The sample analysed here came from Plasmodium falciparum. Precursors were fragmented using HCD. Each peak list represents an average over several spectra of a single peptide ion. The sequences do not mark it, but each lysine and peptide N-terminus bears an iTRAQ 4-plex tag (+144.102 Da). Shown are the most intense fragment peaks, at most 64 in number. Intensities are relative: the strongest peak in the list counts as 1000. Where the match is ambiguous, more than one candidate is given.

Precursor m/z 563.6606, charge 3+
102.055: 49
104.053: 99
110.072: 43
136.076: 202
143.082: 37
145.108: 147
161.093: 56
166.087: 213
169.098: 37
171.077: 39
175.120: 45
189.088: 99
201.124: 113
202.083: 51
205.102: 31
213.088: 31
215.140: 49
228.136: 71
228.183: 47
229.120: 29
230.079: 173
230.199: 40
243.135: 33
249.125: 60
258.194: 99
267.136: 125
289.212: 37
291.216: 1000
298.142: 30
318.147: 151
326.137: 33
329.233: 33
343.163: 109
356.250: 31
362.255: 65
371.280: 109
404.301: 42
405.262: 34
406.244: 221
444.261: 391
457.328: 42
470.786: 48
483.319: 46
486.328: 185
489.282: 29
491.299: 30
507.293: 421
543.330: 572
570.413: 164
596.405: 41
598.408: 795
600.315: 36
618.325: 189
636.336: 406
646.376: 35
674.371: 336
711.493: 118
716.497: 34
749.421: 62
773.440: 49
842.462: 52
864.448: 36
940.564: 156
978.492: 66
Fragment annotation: 291.216 = y1 +K, 406.244 = y2 +D, 507.293 = y3 +T, 636.336 = y4 +E, 749.421 = y5 +I, 864.448 = y6 +D, 978.492 = y7 +N, 258.194 = b1 +L, 371.280 = b2 +I, 598.408 = b4 +NI, 711.493 = b5 +I, 940.564 = b7 +ND, 489.282 = y3-H2O, 618.325 = y4-H2O, 230.199 = a1, 457.328 = a3, 570.413 = a4, 201.124 = internal DI-CO, 202.083 = internal ND-CO, 215.140 = internal IE-CO, 228.136 = internal IN, 229.120 = internal DI, 230.079 = internal ND, 243.135 = internal IE, 343.163 = internal IND, 102.055 = immonium E, 145.108 = whole tag
Matches: {"LINIINDIETDK": "99%"}
Modified residues: only the fixed ones
Calculated mass: 1687.9600 Da
Order not shown by the fragments: N3-I4